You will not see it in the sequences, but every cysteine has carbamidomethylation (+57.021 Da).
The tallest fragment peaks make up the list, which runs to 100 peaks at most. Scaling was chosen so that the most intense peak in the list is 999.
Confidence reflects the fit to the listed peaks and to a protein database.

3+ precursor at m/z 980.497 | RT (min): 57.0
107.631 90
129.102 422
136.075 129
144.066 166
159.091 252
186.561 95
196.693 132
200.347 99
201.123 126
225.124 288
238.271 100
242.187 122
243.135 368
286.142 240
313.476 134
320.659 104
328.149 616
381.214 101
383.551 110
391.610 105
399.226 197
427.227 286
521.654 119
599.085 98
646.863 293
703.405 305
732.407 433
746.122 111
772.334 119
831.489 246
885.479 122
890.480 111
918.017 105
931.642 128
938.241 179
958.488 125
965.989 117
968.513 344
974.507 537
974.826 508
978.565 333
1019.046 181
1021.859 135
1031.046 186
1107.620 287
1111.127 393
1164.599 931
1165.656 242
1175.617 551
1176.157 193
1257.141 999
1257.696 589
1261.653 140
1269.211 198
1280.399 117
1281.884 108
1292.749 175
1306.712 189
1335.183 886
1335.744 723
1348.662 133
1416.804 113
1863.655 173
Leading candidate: (ac)-EVGVYEALKDDSWLKGEFVTTVQQR (high)
Mods: acetylation on the N-terminus; Molecular formula: C132H203N33O43; Calculated monoisotopic mass: 2938.4713 Da; Share of listed intensity explained: 52%
Peaks accounted for: 732.407 y6 | 831.489 y7 | 978.565 y8 | 1164.599 y10 | 646.863 y11²⁺ | 703.405 y12²⁺ | 1019.046 y17²⁺ | 1175.617 y20²⁺ | 1257.141 y21²⁺ | 1335.183 y23²⁺ | 328.149 b3 | 427.227 b4 | 1348.662 b12 | 144.066 a1 | 243.135 a2 | 399.226 a4 | 974.507 p-H2O³⁺ | 974.826 p-NH3³⁺ | 242.187 int(LK) | 136.075 Imm-Y | 159.091 Imm-W

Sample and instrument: The sample under study is from Homo sapiens. Digestion was done with trypsin. Fragmentation = HCD.